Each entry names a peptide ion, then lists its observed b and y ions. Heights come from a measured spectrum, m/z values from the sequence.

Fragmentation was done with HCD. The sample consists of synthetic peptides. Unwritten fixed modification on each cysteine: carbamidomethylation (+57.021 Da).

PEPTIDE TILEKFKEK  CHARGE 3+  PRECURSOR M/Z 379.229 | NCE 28
147.113|10 <y1>
215.139|43 <b2>
276.155|7 <y2>
328.223|1 <b3>
340.211|12 <y5++>
404.250|12 <y3>
404.732|13 <y6++>
461.274|100 <y7++>
517.816|15 <y8++>
551.319|26 <y4>
679.414|43 <y5>
808.456|27 <y6>
921.540|4 <y7>

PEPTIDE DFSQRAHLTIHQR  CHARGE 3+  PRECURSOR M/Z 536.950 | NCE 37
175.119|85 <y1>
220.622|12 <y3++>
263.103|10 <b2>
277.164|6 <y4++>
303.178|28 <y2>
421.699|32 <b7++>
440.236|63 <y3>
478.241|10 <b8++>
528.765|7 <b9++>
553.320|44 <y4>
566.328|7 <y9++>
630.358|11 <y10++>
634.294|16 <b5>
654.368|93 <y5>
673.874|100 <y11++>
705.331|39 <b6>
767.452|40 <y6>
842.390|38 <b7>
975.548|8 <y8>

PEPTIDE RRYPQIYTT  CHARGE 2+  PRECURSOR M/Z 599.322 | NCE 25
221.113|29 <y2>
313.210|14 <b2>
351.196|14 <b5++>
384.177|7 <y3>
407.738|29 <b6++>
476.273|14 <b3>
489.269|50 <b7++>
539.793|100 <b8++>
722.372|21 <y6>
885.435|7 <y7>

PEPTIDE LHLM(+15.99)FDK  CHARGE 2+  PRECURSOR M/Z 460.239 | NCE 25
147.113|11 <y1>
251.150|56 <b2>
262.140|4 <y2>
364.234|10 <b3>
387.186|1 <b6++>
403.697|100 <y6++>
409.208|7 <y3>
511.270|4 <b4>
556.244|10 <y4>
658.338|2 <b5>
669.328|71 <y5>
773.365|10 <b6>
806.387|7 <y6>

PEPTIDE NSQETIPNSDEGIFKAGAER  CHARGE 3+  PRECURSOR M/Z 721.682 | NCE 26
202.082|3 <b2>
330.141|4 <b3>
459.183|4 <b4>
503.257|2 <y5>
560.231|3 <b5>
640.318|1 <y12++>
673.315|2 <b6>
697.339|2 <y13++>
745.865|100 <y14++>
778.421|2 <y7>
802.407|11 <y15++>
852.931|14 <y16++>
917.453|14 <y17++>
981.482|3 <y18++>
1490.723|1 <y14>

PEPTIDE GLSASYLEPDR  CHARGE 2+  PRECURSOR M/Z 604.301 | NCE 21
171.113|33 <b2>
175.119|5 <y1>
258.145|27 <b3>
290.146|1 <y2>
329.182|16 <b4>
387.199|92 <y3>
396.698|2 <y6++>
416.214|23 <b5>
440.214|9 <y7++>
475.733|5 <y8++>
516.241|98 <y4>
519.249|49 <y9++>
575.791|2 <y10++>
579.277|21 <b6>
629.325|100 <y5>
692.361|22 <b7>
792.389|66 <y6>
821.404|19 <b8>
879.421|94 <y7>
950.458|29 <y8>
1037.490|51 <y9>

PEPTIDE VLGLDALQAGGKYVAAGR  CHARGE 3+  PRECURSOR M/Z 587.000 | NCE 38
175.119|13 <y1>
213.160|43 <b2>
232.140|8 <y2>
270.181|29 <b3>
303.178|12 <y3>
374.215|27 <y4>
439.746|3 <y9++>
473.283|21 <y5>
475.264|11 <y10++>
539.294|11 <y11++>
595.836|14 <y12++>
631.354|12 <y13++>
636.346|36 <y6>
688.868|13 <y14++>
745.410|2 <y15++>
764.441|8 <y7>
773.920|13 <y16++>
821.463|21 <y8>
830.462|2 <y17++>
878.484|95 <y9>
949.521|100 <y10>
1077.580|69 <y11>
1190.664|17 <y12>
1261.701|4 <y13>
1376.728|2 <y14>

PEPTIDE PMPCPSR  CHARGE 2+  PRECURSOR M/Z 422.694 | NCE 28
175.119|2 <y1>
229.101|18 <b2>
308.647|48 <y5++>
359.204|11 <y3>
374.167|5 <y6++>
519.234|5 <y4>
616.287|100 <y5>
747.328|6 <y6>

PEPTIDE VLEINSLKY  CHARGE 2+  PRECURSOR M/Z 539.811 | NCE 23
182.081|24 <y1>
213.160|100 <b2>
310.176|15 <y2>
342.202|28 <b3>
423.260|3 <y3>
433.735|4 <y7++>
449.274|6 <b8++>
455.286|5 <b4>
490.277|11 <y8++>
510.292|5 <y4>
569.329|2 <b5>
624.335|15 <y5>
656.361|3 <b6>
737.419|19 <y6>
769.445|5 <b7>
866.462|76 <y7>
897.540|4 <b8>
979.546|13 <y8>

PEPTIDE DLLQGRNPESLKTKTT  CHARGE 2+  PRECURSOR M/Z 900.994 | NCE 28
229.118|4 <b2>
349.208|17 <y3>
450.256|17 <y4>
578.351|12 <y5>
683.383|4 <b6>
726.894|38 <b13++>
778.467|4 <y7>
786.939|4 <y14++>
790.941|100 <b14++>
797.426|8 <b7>
841.465|62 <b15++>
843.481|21 <y15++>
1023.522|12 <b9>
1110.554|8 <b10>
1223.638|21 <b11>
1351.733|21 <b12>

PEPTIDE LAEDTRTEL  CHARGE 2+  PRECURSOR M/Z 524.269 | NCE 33
132.102|7 <y1>
185.128|47 <b2>
314.171|3 <b3>
458.722|1 <b8++>
518.293|5 <y4>
619.341|74 <y5>
686.347|2 <b6>
734.368|41 <y6>
787.394|1 <b7>
863.411|100 <y7>
916.437|8 <b8>
934.448|75 <y8>

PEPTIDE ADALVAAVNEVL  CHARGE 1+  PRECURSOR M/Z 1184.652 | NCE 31
187.071|3 <b2>
258.108|40 <b3>
371.193|53 <b4>
470.261|63 <b5>
541.298|88 <b6>
612.335|100 <b7>
711.404|28 <b8>
825.446|4 <b9>
954.489|29 <b10>